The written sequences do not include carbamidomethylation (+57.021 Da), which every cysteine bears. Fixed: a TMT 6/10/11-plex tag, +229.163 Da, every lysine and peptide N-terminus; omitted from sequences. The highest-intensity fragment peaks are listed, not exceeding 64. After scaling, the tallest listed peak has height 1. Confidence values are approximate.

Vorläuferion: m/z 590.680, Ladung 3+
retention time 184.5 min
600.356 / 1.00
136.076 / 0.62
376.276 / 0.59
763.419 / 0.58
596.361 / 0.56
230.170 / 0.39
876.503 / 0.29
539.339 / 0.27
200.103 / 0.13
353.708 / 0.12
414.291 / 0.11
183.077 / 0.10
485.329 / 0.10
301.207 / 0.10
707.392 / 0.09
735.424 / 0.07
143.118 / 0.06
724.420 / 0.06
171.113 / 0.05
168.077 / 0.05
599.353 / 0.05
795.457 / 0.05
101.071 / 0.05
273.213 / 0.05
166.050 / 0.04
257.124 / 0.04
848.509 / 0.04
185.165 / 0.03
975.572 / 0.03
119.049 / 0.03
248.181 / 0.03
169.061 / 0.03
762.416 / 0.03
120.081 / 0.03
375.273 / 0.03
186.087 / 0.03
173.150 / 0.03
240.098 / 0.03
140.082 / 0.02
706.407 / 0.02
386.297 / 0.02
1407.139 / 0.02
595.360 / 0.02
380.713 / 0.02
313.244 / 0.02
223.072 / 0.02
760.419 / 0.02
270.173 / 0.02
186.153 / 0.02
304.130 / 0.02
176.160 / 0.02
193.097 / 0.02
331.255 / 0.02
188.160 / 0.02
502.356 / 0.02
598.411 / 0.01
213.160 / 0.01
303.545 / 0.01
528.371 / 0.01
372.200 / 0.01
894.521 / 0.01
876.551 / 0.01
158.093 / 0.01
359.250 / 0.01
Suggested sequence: ALADYLVAQGYK (99%)
PTMs: only the fixed ones; Theoretical neutral mass: 1769.0129 Da; Bonds covered: 11 of 11; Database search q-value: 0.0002; From protein: Serine hydroxymethyltransferase (EMIHUDRAFT_433725, R1DPF5); Position in protein: 317-328; Observed mass: 1769.018 Da
Ion assignments:
600.356 / 1.00 <b4>
136.076 / 0.62 <immonium Y>
376.276 / 0.59 <y1>
763.419 / 0.58 <b5>
596.361 / 0.56 <y3>
230.170 / 0.39 <intact tag>
876.503 / 0.29 <b6>
539.339 / 0.27 <y2>
200.103 / 0.13 <int. AQ>
353.708 / 0.12 <?>
414.291 / 0.11 <b2>
183.077 / 0.10 <?>
485.329 / 0.10 <b3>
301.207 / 0.10 <b1>
707.392 / 0.09 <y4-NH3>
735.424 / 0.07 <a5>
143.118 / 0.06 <int. VA-CO>
724.420 / 0.06 <y4>
171.113 / 0.05 <int. VA>
168.077 / 0.05 <?>
599.353 / 0.05 <?>
795.457 / 0.05 <y5>
101.071 / 0.05 <immonium Q>
273.213 / 0.05 <a1>
166.050 / 0.04 <?>
257.124 / 0.04 <int. AQG>
848.509 / 0.04 <a6>
185.165 / 0.03 <int. LV-CO>
975.572 / 0.03 <b7>
119.049 / 0.03 <?>
248.181 / 0.03 <?>
169.061 / 0.03 <?>
762.416 / 0.03 <?>
120.081 / 0.03 <?>
375.273 / 0.03 <?>
186.087 / 0.03 <int. QG>
173.150 / 0.03 <?>
240.098 / 0.03 <?>
140.082 / 0.02 <?>
706.407 / 0.02 <y4-H2O>
386.297 / 0.02 <a2>
1407.139 / 0.02 <?>
595.360 / 0.02 <?>
380.713 / 0.02 <?>
313.244 / 0.02 <?>
223.072 / 0.02 <?>
760.419 / 0.02 <?>
270.173 / 0.02 <y2 2+>
186.153 / 0.02 <?>
304.130 / 0.02 <?>
176.160 / 0.02 <?>
193.097 / 0.02 <?>
331.255 / 0.02 <?>
188.160 / 0.02 <?>
502.356 / 0.02 <?>
598.411 / 0.01 <?>
213.160 / 0.01 <int. LV>
303.545 / 0.01 <?>
528.371 / 0.01 <?>
372.200 / 0.01 <?>
894.521 / 0.01 <y6>
876.551 / 0.01 <?>
158.093 / 0.01 <int. QG-CO>
359.250 / 0.01 <y1-NH3>

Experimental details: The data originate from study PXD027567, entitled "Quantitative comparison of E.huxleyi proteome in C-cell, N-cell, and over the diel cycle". Origin (species): Emiliania huxleyi. Proteins were subjected to digestion with trypsin. Run on Q Exactive HF, fragmented with HCD.